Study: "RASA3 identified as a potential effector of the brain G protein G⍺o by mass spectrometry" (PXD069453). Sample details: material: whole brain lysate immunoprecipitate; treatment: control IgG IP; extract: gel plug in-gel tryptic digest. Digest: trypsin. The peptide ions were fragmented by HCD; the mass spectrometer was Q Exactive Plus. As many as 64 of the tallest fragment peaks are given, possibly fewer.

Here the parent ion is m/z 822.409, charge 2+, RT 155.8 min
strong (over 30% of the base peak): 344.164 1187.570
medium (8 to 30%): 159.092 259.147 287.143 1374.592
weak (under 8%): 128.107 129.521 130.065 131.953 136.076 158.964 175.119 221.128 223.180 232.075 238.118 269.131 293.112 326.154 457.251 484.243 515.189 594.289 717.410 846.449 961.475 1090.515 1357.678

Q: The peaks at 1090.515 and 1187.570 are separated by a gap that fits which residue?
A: The step is 97.055; proline (P) has residue mass 97.053 and matches it.

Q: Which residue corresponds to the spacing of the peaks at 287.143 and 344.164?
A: Difference 57.021, in line with glycine (G) (residue mass 57.021).

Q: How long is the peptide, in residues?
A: Residues: 14.

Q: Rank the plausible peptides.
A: (+26.02)-IM(+15.99)GIPEDEQMGLLR
Probability: 85%

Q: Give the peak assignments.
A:
y1 175.12
a2 259.15
b2-H2O 269.13
b2 287.14
b3-H2O 326.15
b3 344.16
b4 457.25
y10++ 594.29
y6 717.41
y7 846.45
y8 961.48
y9 1090.52
y10 1187.57
y12 1357.68